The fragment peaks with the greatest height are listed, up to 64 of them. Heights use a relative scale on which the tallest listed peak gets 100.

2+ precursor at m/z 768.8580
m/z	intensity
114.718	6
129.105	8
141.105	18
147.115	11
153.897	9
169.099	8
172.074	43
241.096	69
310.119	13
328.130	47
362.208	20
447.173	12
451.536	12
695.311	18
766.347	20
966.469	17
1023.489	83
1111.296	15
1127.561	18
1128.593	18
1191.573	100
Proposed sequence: NGSSPAGSLADAM[Oxidation]SQK
Est. probability: 0.99
Modifications: oxidation on M13
Elemental formula: C60H101N19O26S
Mass error: +8.4 ppm
Share of listed intensity explained: 81%
Protein: Signal transducer and activator of transcription 5B (STAT5B, P51692)
Organism: Homo sapiens
Residues the ladder does not order: N1-G2, P5-A6, S8-L9, D11-M13, S14-Q15
Annotated peaks: y1 = 147.115, y3 = 362.208, y6 = 695.311, y7 = 766.347, y9 = 966.469, y10 = 1023.489, y12 = 1191.573, b2 = 172.074, y1-H2O = 129.105, b3-H2O = 241.096, b4-H2O = 328.130, int(PA-CO) = 141.105, int(PA) = 169.099

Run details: The sample was obtained from Homo sapiens. Fragmentation was done with HCD.